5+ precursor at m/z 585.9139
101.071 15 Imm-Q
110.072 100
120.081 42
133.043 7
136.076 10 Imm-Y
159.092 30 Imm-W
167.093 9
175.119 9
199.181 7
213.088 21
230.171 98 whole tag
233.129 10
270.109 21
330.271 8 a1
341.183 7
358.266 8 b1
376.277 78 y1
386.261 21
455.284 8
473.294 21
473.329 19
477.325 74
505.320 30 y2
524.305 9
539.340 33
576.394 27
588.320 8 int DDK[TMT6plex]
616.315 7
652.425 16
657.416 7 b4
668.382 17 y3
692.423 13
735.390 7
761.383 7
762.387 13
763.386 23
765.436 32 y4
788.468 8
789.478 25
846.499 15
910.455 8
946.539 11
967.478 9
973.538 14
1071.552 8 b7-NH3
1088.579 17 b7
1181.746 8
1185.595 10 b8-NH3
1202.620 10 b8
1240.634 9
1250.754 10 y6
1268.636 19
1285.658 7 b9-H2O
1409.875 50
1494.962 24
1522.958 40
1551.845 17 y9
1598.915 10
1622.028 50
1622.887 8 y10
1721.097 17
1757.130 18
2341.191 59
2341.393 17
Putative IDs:
- [TMT6plex]-KLGEMWNNTAADDK[TMT6plex]QPYEK[TMT6plex] (confidence 98%)
Explained intensity: 31% | Backbone bonds with an ion: 11 of 18 | From protein: High mobility group protein B1 (HMGB1, P09429) | Neutral mass: 2924.533 Da

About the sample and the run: Organism: Homo sapiens. Sample details: strain: iPSC line with NKX2-1 GFP and SFTPC tdTomato reporters; material: iPSC-derived alveolar epithelial type 2 cells; genotype: doxycycline-inducible KRAS G12D in AAVS1; extract: whole proteome; tmt mix: doxycycline vs vehicle. Peptides were generated by digestion with trypsin. Data acquired on Q Exactive HF-X. Peaks come from MaxQuant's processed lists, in which most multiply charged fragments are given as 1+.